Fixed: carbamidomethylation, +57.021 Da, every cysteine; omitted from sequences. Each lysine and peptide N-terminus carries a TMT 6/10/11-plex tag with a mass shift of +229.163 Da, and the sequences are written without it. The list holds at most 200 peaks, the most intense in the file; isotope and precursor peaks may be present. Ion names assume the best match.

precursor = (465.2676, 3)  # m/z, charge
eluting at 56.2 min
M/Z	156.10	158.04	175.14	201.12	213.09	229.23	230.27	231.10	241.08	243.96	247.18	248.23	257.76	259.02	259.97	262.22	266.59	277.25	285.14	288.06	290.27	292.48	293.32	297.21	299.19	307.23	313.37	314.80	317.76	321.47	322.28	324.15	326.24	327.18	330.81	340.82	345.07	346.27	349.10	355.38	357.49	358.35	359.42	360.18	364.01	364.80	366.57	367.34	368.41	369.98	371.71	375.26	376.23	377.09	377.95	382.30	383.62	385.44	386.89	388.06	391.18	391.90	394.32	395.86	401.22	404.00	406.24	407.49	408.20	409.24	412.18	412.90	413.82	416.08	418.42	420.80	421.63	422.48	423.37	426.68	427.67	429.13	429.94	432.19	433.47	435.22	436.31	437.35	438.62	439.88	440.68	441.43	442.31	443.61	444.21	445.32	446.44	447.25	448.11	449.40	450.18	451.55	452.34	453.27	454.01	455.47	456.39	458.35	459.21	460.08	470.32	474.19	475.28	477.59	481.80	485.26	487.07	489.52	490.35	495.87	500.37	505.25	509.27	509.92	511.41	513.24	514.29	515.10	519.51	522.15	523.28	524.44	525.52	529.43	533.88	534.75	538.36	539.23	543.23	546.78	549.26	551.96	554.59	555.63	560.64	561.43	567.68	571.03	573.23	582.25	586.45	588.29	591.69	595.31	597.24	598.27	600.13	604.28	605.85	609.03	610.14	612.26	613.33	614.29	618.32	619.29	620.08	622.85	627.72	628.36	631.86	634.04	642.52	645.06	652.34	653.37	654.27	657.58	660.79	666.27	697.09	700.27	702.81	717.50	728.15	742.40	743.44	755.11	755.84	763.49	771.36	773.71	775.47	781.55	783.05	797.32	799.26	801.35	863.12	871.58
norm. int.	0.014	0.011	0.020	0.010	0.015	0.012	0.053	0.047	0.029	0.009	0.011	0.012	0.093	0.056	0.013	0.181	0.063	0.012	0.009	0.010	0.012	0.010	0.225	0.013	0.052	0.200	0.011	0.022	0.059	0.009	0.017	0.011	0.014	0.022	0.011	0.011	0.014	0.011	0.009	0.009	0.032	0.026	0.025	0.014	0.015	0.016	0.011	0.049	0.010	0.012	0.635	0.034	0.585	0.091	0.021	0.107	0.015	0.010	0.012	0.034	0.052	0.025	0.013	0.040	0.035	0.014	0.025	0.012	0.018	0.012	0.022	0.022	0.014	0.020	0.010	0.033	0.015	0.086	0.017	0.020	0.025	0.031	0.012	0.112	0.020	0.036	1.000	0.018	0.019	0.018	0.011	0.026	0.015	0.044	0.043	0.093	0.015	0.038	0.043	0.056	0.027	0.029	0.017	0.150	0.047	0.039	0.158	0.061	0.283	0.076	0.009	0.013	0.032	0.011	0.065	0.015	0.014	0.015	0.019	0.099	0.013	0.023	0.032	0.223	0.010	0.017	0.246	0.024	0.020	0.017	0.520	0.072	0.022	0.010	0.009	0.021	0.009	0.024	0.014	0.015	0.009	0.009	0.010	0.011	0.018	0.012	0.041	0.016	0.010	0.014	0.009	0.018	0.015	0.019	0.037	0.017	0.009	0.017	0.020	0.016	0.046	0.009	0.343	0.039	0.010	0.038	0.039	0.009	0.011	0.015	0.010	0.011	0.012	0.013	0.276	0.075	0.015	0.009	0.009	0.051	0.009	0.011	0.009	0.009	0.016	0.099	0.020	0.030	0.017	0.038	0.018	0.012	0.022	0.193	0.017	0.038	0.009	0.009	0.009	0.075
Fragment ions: b2²⁺ 257.76; y2²⁺ 262.22; b3²⁺ 307.23; b4²⁺ 371.71; y1 376.23; y1 M+1 377.09; y4-H2O²⁺ 382.30; y4²⁺ 391.18; y5-NH3²⁺ or y5-H2O²⁺ 432.19; b5²⁺ 436.31; precursor-H2O³⁺ 459.21; b6²⁺ 509.92; b2 or y6²⁺ 514.29; y2 523.28; y2 M+1 524.44; b3 613.33; b3 M+1 614.29; y3 652.34; y3 M+1 653.37; b4 742.40; b4 M+1 743.44; y4 781.55
First choice: HFVEEFK
Probability correct: 99%
Formula: C61[13C]8H102N12[15N]2O16 | Calculated mass: 1392.7807 Da | Precursor error: +0.2 ppm | Matched intensity: 55% | Neutral mass: 1392.781 Da | Peptide ends: one end was not made by the enzyme | Residues the ladder does not order: H1-F2

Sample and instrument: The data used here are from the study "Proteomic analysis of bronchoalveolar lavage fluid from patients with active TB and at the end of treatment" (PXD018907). The sample was prepared from Homo sapiens. Protease: trypsin. Instrument: Orbitrap Fusion Lumos, CID. Fragments were measured at unit resolution, so match them within 0.5 m/z.